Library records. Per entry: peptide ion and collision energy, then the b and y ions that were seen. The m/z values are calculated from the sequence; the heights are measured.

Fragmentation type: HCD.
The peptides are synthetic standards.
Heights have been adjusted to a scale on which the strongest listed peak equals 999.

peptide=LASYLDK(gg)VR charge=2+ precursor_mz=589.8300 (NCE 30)
175.119 210 y1
185.128 430 b2
272.160 180 b3
274.187 90 y2
372.722 50 y5 2+
435.224 30 b4
454.253 100 y6 2+
497.769 110 y7 2+
516.325 180 y3
533.288 70 y8 2+
631.352 789 y4
744.436 879 y5
907.500 380 y6
994.532 999 y7
1065.569 280 y8

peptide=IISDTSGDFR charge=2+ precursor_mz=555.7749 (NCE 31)
175.119 70 y1
227.175 190 b2
314.207 20 b3
322.187 220 y2
494.236 30 y4
581.268 70 y5
682.315 150 y6
797.342 90 y7
884.374 999 y8
997.458 90 y9

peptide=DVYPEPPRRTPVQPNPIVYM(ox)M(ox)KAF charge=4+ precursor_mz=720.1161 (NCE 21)
166.086 153 y1
215.103 153 b2
237.123 28 y2
365.218 14 y3
378.166 83 b3
411.680 153 y6 2+
461.214 111 y7 2+
512.254 42 y4
566.282 97 y9 2+
582.969 389 b15 3+
606.312 28 b10 2+
615.320 166 b16 3+
653.015 97 b17 3+
659.289 83 y5
671.830 14 y11 2+
686.037 42 b18 3+
704.373 42 b12 2+
768.402 55 b13 2+
822.352 333 y6
834.099 278 y21 3+
873.950 999 b15 2+
881.114 28 b22 3+
888.454 333 y22 3+
904.793 319 b23 3+
921.421 458 y7
979.018 319 b17 2+
1028.552 194 b18 2+
1131.558 28 y9

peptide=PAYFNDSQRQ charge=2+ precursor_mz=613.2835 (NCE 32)
147.076 220 y1
169.097 999 b2
303.178 60 y2
332.160 370 b3
431.236 60 y3
447.707 10 y7 2+
479.229 50 b4
518.268 440 y4
529.239 10 y8 2+
593.272 10 b5
633.295 250 y5
708.299 30 b6
747.338 709 y6
894.406 839 y7
1057.470 869 y8
1128.507 490 y9

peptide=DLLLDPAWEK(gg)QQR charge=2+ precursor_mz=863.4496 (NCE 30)
175.119 50 y1
229.118 460 b2
303.178 30 y2
342.202 639 b3
431.236 40 y3
455.286 70 b4
494.752 30 y6 2+
570.313 60 b5
578.797 480 y8 2+
636.310 70 y9 2+
673.374 80 y4
692.852 40 y10 2+
738.403 30 b7
749.394 20 y11 2+
802.417 150 y5
988.496 160 y6
1059.533 90 y7
1156.586 999 y8
1271.613 340 y9
1384.697 110 y10

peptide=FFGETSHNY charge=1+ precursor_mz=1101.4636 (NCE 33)
295.144 140 b2
296.124 180 y2
352.166 100 b3
433.183 999 y3
481.208 110 b4
520.215 420 y4
621.263 280 y5
669.288 50 b6
750.305 70 y6
806.347 500 b7
807.327 310 y7
920.390 430 b8
954.395 120 y8

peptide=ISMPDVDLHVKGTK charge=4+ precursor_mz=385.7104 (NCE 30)
147.113 669 y1
201.123 909 b2
248.160 140 y2
261.501 30 y7 3+
305.182 430 y3
332.164 120 b3
335.206 929 y6 2+
391.748 679 y7 2+
403.559 290 y11 3+
429.217 100 b4
433.277 470 y4
449.261 999 y8 2+
465.243 240 b13 3+
498.795 400 y9 2+
532.345 749 y5
544.244 100 b5
556.309 430 y10 2+
604.835 519 y11 2+
669.404 569 y6
697.361 90 b13 2+
782.488 180 y7
897.515 290 y8
996.584 70 y9
1111.611 40 y10

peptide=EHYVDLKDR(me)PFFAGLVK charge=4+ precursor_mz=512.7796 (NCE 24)
147.113 40 y1
267.109 60 b2
430.172 20 b3
431.256 20 y11 3+
468.950 999 y12 3+
540.315 40 y14 3+
582.332 120 y10 2+
594.670 210 y15 3+
640.356 20 y16 3+
644.267 160 b5
646.380 60 y11 2+
845.423 30 b14 2+
901.965 30 b15 2+

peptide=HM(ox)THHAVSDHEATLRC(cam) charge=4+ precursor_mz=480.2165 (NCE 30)
179.048 70 y1
285.102 80 b2
330.637 310 b5 2+
335.150 90 y2
366.156 140 b6 2+
386.149 60 b3
390.502 320 b10 3+
415.690 60 b7 2+
433.516 320 b11 3+
443.714 230 y7 2+
448.234 110 y3
457.195 90 b12 3+
459.206 120 b8 2+
465.886 420 y12 3+
516.719 539 b9 2+
523.208 240 b4
544.743 140 y9 2+
545.255 100 y14 3+
549.281 509 y4
585.249 210 b10 2+
594.277 330 y10 2+
620.318 999 y5
629.796 500 y11 2+
698.325 80 y12 2+
749.361 470 y6
1032.432 70 b9

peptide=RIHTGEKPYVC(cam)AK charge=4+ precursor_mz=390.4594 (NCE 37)
147.113 380 y1
204.129 360 b3 2+
218.150 470 y2
254.653 100 b4 2+
270.192 679 b2
283.164 100 b5 2+
347.685 130 b6 2+
369.186 60 y6 2+
378.181 999 y3
407.251 519 b3
411.733 60 b7 2+
433.234 30 y7 2+
460.259 40 b8 2+
477.249 460 y4
508.299 30 b4
526.266 30 y9 2+
541.791 40 b9 2+
565.320 90 b5
640.312 310 y5
694.363 440 b6
737.365 400 y6
822.458 150 b7
865.460 40 y7